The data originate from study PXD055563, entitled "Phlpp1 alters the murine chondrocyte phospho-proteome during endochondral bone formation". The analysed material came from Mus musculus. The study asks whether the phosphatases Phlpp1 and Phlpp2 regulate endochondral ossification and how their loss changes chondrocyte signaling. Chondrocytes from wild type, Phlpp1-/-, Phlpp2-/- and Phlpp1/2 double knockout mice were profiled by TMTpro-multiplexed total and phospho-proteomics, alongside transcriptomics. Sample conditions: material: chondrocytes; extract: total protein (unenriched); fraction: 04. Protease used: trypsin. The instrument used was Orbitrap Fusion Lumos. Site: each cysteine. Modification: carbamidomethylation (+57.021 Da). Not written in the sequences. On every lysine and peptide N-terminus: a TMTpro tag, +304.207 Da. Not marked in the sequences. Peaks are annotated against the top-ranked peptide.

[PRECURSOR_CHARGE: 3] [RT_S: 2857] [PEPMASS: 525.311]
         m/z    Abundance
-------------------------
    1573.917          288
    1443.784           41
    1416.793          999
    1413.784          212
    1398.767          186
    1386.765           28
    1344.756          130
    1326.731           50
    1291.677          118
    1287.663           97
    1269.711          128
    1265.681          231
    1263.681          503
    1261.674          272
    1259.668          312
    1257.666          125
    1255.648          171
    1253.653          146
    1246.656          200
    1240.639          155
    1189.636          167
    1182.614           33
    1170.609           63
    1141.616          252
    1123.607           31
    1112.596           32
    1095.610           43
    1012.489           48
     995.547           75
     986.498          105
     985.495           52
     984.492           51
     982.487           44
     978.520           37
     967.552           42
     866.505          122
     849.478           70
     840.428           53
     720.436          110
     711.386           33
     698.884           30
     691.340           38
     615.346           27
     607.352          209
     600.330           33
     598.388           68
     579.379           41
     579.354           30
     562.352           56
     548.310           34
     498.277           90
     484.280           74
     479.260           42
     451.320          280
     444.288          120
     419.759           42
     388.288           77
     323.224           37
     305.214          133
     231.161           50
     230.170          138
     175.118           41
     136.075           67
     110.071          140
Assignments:
451.320 y1
579.379 y2
231.161 b1 2+
866.505 b4
995.547 b5
498.277 b5 2+
1123.607 b6
562.352 y2-NH3
607.352 b2-NH3
720.436 b3-NH3
849.478 b4-NH3
978.520 b5-NH3
967.552 a5
1095.610 a6
1573.917 precursor
136.075 imm Y
305.214 tag ion
Best match: RYLEEQK 99%
Molecular formula: C58[13C]14H118N14[15N]4O20 | Theoretical neutral mass: 1572.9121 Da | Backbone bonds with an ion: 4 of 6 | Protein match: Thyroid hormone receptor-associated protein 3 (Thrap3, Q569Z6) | Residues: 347-353 | Protein's organism: Mus musculus | Precursor neutral mass: 1572.911 Da | Residues the ladder does not order: Y2-E4